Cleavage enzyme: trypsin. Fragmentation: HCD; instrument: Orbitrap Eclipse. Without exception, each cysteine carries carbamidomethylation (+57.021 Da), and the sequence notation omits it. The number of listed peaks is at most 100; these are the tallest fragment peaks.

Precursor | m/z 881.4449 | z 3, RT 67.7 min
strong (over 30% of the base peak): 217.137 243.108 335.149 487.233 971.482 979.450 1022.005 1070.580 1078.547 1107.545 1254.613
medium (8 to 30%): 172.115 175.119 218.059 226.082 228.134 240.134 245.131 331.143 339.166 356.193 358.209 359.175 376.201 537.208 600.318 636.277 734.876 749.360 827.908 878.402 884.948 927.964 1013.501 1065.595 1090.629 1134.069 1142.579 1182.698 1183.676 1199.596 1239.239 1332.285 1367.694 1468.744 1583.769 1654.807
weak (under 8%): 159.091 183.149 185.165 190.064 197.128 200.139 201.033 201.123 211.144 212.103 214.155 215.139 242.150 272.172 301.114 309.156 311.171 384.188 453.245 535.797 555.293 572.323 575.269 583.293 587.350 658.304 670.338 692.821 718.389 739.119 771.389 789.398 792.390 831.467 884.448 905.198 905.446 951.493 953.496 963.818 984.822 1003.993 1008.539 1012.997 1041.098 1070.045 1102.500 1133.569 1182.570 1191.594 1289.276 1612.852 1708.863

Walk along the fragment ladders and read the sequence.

The precursor is at m/z 881.4449, its charge is 3+, and its neutral mass is 2641.313 Da.

The y ions, taken from the C-terminus, build up from water plus a proton (19.018):
y1 175.119: +156.101 = R
y2 335.149: +160.030 = C(+57.02)
y4 537.208: +202.059 = possibly A + M, or D + S
y5 636.277: +99.069 = V
y6 749.360: +113.083 = L/I
y7 878.402: +129.042 = E
y8 979.450: +101.048 = T
y9 1107.545: +128.095 = K
y10 1254.613: +147.068 = F
y11 1367.694: +113.081 = L/I
y12 1468.744: +101.050 = T
y13 1583.769: +115.025 = D
y14 1654.807: +71.038 = A
Beyond the last y ion, up to the whole peptide (MH+): 987.51 = an unassigned stretch

b fragments, read from the N-terminus, starting with one proton (1.007):
b2 245.131: +244.124 = possibly F + P, or L/I + M
b3 359.175: +114.044 = N
b4 487.233: +128.058 = Q
b5 600.318: +113.085 = L/I

The complement of y 1654.807 lies 388.20 from b 600.318: an unassigned stretch

The steps fix (244.124 Da)NQL(388.20 Da)ADTLFKTELV(202.059 Da)CR, where a mass stands for residues that they leave open. Each L may be isoleucine.

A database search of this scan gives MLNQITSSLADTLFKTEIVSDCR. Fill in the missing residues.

244.124: ML, 244.125 by calculation
388.20: TSSL, 388.196 by calculation
202.059: SD, 202.059 by calculation
The peptide's calculated mass is 2641.309 Da.

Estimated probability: 99%
Peak annotations:
m/z 175.119: y1
m/z 335.149: y2
m/z 537.208: y4
m/z 636.277: y5
m/z 749.360: y6
m/z 878.402: y7
m/z 979.450: y8
m/z 1107.545: y9
m/z 1254.613: y10
m/z 1367.694: y11
m/z 1468.744: y12
m/z 734.876: y12++
m/z 1583.769: y13
m/z 792.390: y13++
m/z 1654.807: y14
m/z 827.908: y14++
m/z 884.448: y15++
m/z 927.964: y16++
m/z 971.482: y17++
m/z 1022.005: y18++
m/z 1078.547: y19++
m/z 1142.579: y20++
m/z 1199.596: y21++
m/z 245.131: b2
m/z 359.175: b3
m/z 487.233: b4
m/z 600.318: b5
m/z 1012.997: y18-H2O++
m/z 1013.501: y18-NH3++
m/z 1133.569: y20-H2O++
m/z 1134.069: y20-NH3++
m/z 583.293: b5-NH3
m/z 217.137: a2
m/z 572.323: a5
m/z 197.128: int IT-H2O
m/z 200.139: int LN-CO
m/z 201.123: int SL
m/z 214.155: int QI-CO
m/z 215.139: int IT
m/z 228.134: int LN
m/z 242.150: int QI
m/z 243.108: int NQ
m/z 356.193: int LNQ
m/z 884.948: y15++ isotope
Likely interfering peptide: GCIVDANMSVLALVVLKKGEKDIPGLTDTTIPR/4 at m/z 881.74, with b2 218.059, y2 272.172, b3 331.143, y5 587.350, y10 1070.580, y15 1612.852